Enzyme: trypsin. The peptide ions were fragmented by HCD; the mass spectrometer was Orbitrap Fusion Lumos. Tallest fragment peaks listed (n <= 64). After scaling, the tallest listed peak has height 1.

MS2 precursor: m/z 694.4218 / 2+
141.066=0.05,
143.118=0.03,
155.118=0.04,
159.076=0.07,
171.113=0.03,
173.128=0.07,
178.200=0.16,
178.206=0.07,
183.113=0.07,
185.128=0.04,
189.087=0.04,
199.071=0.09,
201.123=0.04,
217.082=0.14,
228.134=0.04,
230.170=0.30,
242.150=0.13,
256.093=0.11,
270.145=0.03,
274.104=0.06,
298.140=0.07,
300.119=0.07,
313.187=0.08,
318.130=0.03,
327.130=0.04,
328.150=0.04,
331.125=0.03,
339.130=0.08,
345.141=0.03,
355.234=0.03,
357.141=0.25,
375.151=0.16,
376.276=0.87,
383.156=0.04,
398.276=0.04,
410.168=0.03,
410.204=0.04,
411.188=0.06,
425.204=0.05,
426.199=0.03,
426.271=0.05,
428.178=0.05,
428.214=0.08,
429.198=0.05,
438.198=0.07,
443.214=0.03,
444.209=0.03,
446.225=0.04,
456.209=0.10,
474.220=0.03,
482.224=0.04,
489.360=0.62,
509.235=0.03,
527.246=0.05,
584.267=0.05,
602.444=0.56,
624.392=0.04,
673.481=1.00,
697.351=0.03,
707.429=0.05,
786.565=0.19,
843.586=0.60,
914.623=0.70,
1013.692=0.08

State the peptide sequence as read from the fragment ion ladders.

The neutral mass calculated from the precursor m/z 694.4218 and charge 2+ is 1386.829 Da.

The y ions, taken from the C-terminus, build up from water plus a proton (19.018):
y1 376.276: +357.258 = K(+229.16)
y2 489.360: +113.084 = L/I
y3 602.444: +113.084 = L/I
y4 673.481: +71.037 = A
y5 786.565: +113.084 = L/I
y6 843.586: +57.021 = G
y7 914.623: +71.037 = A
y8 1013.692: +99.069 = V
Going from the last y ion to the whole peptide (MH+): 374.14 = an open gap

b fragments, read from the N-terminus, starting with one proton (1.007):
b2 159.076: +158.069 = a gap (could be A + S, or G + T, in either order)
b3 274.104: +115.028 = D
b4 375.151: +101.047 = T
b5 474.220: +99.069 = V

These singly charged ions give only part of the sequence: [gap 158.069]DTVAGLALLK(tmt). L stands for leucine or isoleucine, which have the same mass.

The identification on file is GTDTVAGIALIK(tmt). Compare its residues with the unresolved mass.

- GT: calculated 158.069, observed 158.069
The whole peptide comes to 1386.829 Da, against 1386.829 measured.

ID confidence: 0.99
Marked peaks: y_4+ = 673.481; y_1+ = 376.276; y_7+ = 914.623; y_2+ = 489.360; y_6+ = 843.586; y_3+ = 602.444; intact tag = 230.170; b_4-H2O+ = 357.141; y_5+ = 786.565; b_4+ = 375.151; TD internal = 217.082; AGI internal = 242.150; b_3-H2O+ = 256.093; b_5-H2O+ = 456.209; TD-H2O internal = 199.071; AGIA internal = 313.187; y_8+ = 1013.692; TDT-H2O internal = 300.119; TV-CO internal = 173.128; b_2+ = 159.076; TV-H2O internal = 183.113; b_3+ = 274.104; b_7-H2O+ = 584.267; b_2-H2O+ = 141.066; b_6-H2O+ = 527.246; TD-CO internal = 189.087; a_5+ = 446.225; IA internal = 185.128; TV internal = 201.123; VAG internal = 228.134; b_5+ = 474.220; VA-CO internal = 143.118; GIAL internal = 355.234; b_8-H2O+ = 697.351; TDT internal = 318.130; VA internal = 171.113